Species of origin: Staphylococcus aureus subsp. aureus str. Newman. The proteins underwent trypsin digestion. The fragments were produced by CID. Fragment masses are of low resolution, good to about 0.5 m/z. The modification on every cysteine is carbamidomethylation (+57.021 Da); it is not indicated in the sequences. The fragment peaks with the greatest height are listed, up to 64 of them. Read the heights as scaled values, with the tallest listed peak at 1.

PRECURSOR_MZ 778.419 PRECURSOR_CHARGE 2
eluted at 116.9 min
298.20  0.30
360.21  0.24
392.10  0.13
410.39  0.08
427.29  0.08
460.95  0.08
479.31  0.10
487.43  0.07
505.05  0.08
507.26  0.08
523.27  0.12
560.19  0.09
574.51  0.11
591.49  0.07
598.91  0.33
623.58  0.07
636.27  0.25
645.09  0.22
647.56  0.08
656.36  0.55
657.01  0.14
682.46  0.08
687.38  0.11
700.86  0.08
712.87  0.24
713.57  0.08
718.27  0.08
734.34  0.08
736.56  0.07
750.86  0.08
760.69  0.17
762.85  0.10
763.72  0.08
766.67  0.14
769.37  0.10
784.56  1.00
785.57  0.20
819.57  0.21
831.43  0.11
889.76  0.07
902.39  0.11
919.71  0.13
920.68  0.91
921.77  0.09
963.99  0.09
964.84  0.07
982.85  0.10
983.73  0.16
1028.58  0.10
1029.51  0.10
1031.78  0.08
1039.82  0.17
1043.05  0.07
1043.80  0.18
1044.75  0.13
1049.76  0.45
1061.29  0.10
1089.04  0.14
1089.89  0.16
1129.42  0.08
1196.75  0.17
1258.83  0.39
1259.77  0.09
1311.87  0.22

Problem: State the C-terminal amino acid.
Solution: R, arginine.

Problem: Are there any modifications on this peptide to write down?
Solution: Yes. What should be reported: a heavy SILAC label on K6 and a heavy SILAC label on R12.

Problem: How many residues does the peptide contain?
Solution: Residue count: 12.

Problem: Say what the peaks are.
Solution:
298.20	y2 +IR(+10.01)
427.29	y3 +E
574.51	y4 +F
687.38	y5 +L
784.56	y6 +P
920.68	y7 +K(+8.01)
460.95	y7++
1049.76	y8 +E
1196.75	y9 +F
598.91	y9++
1311.87	y10 +D
656.36	y10++
360.21	b3 +MLD
507.26	b4 +F
636.27	b5 +E
1258.83	b10
410.39	y3-NH3
1031.78	y8-H2O
647.56	y10-H2O++
479.31	a4
769.37	parent-H2O++
785.57	y6 iso1
921.77	y7 iso1
1259.77	b10 iso1

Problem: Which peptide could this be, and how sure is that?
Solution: MLDFEK(+8.01)PLFEIR(+10.01)
Confidence in the match: confident
Next best: none in contention